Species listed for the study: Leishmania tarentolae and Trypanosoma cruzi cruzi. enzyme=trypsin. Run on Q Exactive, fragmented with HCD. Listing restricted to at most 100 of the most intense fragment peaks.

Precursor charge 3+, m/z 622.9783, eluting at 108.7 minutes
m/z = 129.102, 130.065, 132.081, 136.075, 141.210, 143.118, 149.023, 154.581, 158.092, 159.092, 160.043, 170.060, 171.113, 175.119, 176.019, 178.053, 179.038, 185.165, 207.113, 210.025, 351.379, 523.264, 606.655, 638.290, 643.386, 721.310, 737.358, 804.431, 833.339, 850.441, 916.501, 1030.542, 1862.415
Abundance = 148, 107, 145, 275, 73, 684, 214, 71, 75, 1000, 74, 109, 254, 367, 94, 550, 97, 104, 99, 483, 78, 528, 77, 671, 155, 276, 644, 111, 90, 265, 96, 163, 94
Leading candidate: AVSSGAQSDTLLVDSFNR (confidence 0.90)
Modified residues: none | Precursor mass error: +0.6 ppm | Cleavages seen: 6 of 17 | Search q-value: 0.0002 | Order taken from the database: A1-V2, S3-L11, S15-N17
Fragment matches:
a2: 143.118
y1-NH3: 158.092
b2: 171.113
y1: 175.119
y4: 523.264
y5: 638.290
y6: 737.358
y7: 850.441